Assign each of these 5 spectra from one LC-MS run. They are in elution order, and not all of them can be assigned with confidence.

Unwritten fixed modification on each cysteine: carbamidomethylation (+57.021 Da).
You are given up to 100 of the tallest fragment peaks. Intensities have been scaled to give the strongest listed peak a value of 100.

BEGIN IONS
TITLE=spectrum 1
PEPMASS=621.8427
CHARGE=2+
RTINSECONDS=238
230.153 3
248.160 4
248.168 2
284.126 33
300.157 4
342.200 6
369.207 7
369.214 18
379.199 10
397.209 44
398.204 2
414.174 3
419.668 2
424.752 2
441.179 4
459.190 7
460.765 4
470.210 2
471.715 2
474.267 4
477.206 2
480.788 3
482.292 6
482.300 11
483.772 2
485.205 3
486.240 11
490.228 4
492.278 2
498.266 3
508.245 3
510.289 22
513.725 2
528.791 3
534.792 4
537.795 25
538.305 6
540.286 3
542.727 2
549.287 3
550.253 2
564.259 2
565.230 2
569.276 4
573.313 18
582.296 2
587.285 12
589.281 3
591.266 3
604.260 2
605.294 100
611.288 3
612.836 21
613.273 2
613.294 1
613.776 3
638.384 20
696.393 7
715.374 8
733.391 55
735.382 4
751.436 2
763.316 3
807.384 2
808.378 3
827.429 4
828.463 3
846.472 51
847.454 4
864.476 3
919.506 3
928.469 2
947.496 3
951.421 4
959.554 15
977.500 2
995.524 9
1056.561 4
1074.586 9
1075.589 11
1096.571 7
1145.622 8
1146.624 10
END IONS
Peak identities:
248.160 y2
379.199 y3
508.245 y4
605.294 y5
733.391 y6
846.472 y7
959.554 y8
1074.586 y9
537.795 y9^2
1145.622 y10
573.313 y10^2
284.126 b3
397.209 b4
510.289 b5
638.384 b6
864.476 b8
995.524 b9
498.266 b9^2
1096.571 b10
230.153 y2-H2O
490.228 y4-H2O
587.285 y5-H2O
715.374 y6-H2O
828.463 y7-H2O
1056.561 y9-H2O
528.791 y9-H2O^2
492.278 b5-H2O
847.454 b8-NH3
977.500 b9-H2O
369.214 a4
482.300 a5
612.836 precursor-H2O^2
300.157 internal-ADL
342.200 internal-DLL
459.190 internal-PEMT
486.240 internal-KPEM
1075.589 y9 13C
1146.624 y10 13C
Leading candidate: PADLLKPEMTK
Chance of being right: 99%
Share of listed intensity explained: 81%

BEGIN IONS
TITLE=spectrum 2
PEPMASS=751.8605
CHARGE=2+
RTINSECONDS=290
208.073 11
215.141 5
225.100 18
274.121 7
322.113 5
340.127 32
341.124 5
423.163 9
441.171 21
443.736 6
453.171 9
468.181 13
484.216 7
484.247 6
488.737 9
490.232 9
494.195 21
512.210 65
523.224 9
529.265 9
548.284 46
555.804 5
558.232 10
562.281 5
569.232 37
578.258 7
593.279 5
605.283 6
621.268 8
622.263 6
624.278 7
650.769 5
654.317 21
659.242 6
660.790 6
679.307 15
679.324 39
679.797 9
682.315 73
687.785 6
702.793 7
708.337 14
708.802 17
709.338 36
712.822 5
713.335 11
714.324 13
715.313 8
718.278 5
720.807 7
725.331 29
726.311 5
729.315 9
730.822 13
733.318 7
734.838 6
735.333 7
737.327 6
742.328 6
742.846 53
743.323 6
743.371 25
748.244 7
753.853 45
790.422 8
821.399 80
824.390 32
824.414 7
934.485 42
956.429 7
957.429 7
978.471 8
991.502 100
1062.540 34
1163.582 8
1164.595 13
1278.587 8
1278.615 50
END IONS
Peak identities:
548.284 y4
679.324 y5
821.399 y7
934.485 y8
991.502 y9
1062.540 y10
1163.582 y11
1278.615 y12
708.337 y13^2
225.100 b2
340.127 b3
441.171 b4
512.210 b5
569.232 b6
682.315 b7
824.390 b9
558.232 b11^2
622.263 b12^2
322.113 b3-H2O
423.163 b4-H2O
494.195 b5-H2O
735.333 b8-H2O
484.216 a5
654.317 a7
742.846 precursor-H2O^2
274.121 internal-AAM
Leading candidate: SHDTAGLAAMCQLK
Chance of being right: 99%
Share of listed intensity explained: 62%

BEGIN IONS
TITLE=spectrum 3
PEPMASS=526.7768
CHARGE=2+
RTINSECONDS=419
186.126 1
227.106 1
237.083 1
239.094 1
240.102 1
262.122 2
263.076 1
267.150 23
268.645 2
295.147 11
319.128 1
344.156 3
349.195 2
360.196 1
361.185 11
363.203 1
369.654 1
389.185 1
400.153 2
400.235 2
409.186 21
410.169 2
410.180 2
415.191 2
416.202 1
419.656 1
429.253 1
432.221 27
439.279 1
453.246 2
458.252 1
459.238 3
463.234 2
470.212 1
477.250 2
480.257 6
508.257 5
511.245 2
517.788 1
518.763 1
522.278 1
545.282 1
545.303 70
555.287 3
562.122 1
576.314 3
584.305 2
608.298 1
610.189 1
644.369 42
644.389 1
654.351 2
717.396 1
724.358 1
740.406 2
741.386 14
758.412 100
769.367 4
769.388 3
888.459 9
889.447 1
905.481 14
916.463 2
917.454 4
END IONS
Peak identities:
361.185 y3
432.221 y4
545.303 y5
644.369 y6
758.412 y7
905.481 y8
453.246 y8^2
295.147 b2
409.186 b3
508.257 b4
344.156 y3-NH3
415.191 y4-NH3
740.406 y7-H2O
741.386 y7-NH3
888.459 y8-NH3
267.150 a2
480.257 a4
Leading candidate: FFNVLAGER
Chance of being right: 99%
Share of listed intensity explained: 82%

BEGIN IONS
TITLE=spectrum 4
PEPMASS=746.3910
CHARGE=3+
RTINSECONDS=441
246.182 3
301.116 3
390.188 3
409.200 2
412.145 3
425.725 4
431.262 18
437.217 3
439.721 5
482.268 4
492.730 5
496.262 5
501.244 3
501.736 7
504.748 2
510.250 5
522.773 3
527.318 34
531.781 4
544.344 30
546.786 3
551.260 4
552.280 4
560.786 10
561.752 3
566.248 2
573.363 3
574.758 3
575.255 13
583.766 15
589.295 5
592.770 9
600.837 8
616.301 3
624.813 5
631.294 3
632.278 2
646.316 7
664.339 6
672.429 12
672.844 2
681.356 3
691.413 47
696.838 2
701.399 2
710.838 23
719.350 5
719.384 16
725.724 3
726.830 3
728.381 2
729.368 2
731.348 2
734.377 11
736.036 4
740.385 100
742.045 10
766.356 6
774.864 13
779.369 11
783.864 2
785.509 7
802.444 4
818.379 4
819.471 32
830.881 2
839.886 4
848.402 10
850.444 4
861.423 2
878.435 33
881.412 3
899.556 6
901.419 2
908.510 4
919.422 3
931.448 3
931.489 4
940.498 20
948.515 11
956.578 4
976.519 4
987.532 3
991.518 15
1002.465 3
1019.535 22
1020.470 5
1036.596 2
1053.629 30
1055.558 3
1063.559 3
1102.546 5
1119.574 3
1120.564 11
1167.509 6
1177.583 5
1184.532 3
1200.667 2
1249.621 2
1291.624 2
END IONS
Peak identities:
246.182 y2
573.363 y5
672.429 y6
785.509 y7
899.556 y8
956.578 y9
1053.629 y10
527.318 y10^2
1200.667 y11
600.837 y11^2
940.498 y18^2
1019.535 y20^2
1184.532 b12
592.770 b12^2
726.830 b15^2
1036.596 y10-NH3
931.489 y18-H2O^2
987.532 y20-CH4SO^2
437.217 b5-H2O
631.294 b7-H2O
632.278 b7-NH3
731.348 b8-NH3
818.379 b9-NH3
409.200 b9-H2O^2
919.422 b10-NH3
1020.470 b11-NH3
510.250 b11-H2O^2
1167.509 b12-NH3
583.766 b12-H2O^2
774.864 b16-NH3^2
881.412 b18-H2O^2
931.448 b19-NH3^2
740.385 precursor-H2O^3
Leading candidate: QATGPGHVSTTM[+15.9949]PGNIVDVLVK
Chance of being right: 80%
Alternative assignments: QASAPGHVSTTM[+15.9949]PGNIVDVLVK (5%)
Another sequence also explains some of the peaks.

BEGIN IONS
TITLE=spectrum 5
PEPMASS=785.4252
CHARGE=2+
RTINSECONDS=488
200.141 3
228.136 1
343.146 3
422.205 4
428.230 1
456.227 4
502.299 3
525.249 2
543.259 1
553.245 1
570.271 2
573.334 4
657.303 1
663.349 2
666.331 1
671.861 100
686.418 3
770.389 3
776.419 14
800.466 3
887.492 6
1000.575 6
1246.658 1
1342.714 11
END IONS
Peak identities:
502.299 y4
573.334 y5
686.418 y6
800.466 y7
887.492 y8
1000.575 y9
1342.714 y13
671.861 y13^2
228.136 b2
570.271 b6
770.389 b8
663.349 y13-NH3^2
422.205 b5-NH3
553.245 b6-NH3
666.331 b7-NH3
200.141 a2
776.419 precursor-H2O^2
343.146 internal-PGGM
456.227 internal-PGGMI
543.259 internal-PGGMIS
Leading candidate: QVPGGMISNLANQLK
Chance of being right: 99%
Share of listed intensity explained: 97%

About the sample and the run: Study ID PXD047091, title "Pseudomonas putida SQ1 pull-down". Sample organism: Pseudomonas putida. Activity-based protein profiling of sulfoquinovosidase-related enzymes in Pseudomonas putida SQ1 grown on sulfoquinovose. Cell lysates were labelled with activity-based probe 3 or treated with DMSO, then biotinylated proteins were enriched on streptavidin beads and identified by LC-MS/MS, in biological triplicate. Experimental condition: strain: SQ1; material: cell lysate; medium: sulfoquinovose; extract: streptavidin pull-down, on-bead digest. Digestion protease: trypsin. For these measurements the instrument was Bruker Daltonics timsTOF series.